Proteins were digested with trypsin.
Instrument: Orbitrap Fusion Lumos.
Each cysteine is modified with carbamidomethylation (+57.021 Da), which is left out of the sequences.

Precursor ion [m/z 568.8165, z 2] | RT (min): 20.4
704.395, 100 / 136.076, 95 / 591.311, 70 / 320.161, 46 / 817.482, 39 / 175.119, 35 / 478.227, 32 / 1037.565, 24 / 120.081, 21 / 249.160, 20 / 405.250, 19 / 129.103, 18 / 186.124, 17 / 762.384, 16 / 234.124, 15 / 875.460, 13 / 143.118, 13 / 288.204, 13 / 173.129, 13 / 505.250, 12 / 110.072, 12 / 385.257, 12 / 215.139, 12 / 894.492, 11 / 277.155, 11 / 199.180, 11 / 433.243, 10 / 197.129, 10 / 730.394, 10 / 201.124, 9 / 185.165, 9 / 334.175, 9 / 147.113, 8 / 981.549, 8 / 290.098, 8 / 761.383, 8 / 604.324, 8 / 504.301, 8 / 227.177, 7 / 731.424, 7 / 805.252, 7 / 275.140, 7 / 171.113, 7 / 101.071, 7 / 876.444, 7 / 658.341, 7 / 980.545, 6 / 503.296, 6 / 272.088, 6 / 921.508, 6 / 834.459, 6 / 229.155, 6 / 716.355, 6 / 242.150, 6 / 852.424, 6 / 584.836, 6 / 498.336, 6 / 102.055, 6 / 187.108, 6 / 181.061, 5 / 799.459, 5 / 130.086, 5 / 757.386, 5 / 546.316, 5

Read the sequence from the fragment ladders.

The neutral mass calculated from the precursor m/z 568.8165 and charge 2+ is 1135.618 Da.

The y-ion series, read from the C-terminus, with a start of 19.018 (water plus a proton):
y1 175.119: +156.101 = R
y 478.227: +303.108 = an open gap
y 591.311: +113.084 = L/I
y 704.395: +113.084 = L/I
y 817.482: +113.087 = L/I
y 980.545: +163.063 = Y
y 1037.565: +57.020 = G
Difference between MH+ and the last y ion: 99.06 = V

b ladder, starting at 1.007 for a proton, read from the N-terminus:
b 320.161: +319.154 = possibly R + Y
b 433.243: +113.082 = L/I

The steps fix VGYLLL(303.108 Da)R, where a mass stands for residues that they leave open. Any L could be I.

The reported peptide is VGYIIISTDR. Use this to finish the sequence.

303.108 = STD (calculated 303.107)
Its calculated mass is 1135.624 Da, and the precursor gives 1135.618.

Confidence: 0.99
Fragment annotation:
y1 +R	175.119
y4 +STD	478.227
y5 +I	591.311
y6 +I	704.395
y7 +I	817.482
y8 +Y	980.545
y9 +G	1037.565
b3 +VGY	320.161
b4 +I	433.243
a2	129.103
a4	405.250
int IS-CO	173.129
int II-CO	199.180
int IS	201.124
int II	227.177
int YI-CO	249.160
int YI	277.155
int GYI	334.175
immonium Y	136.076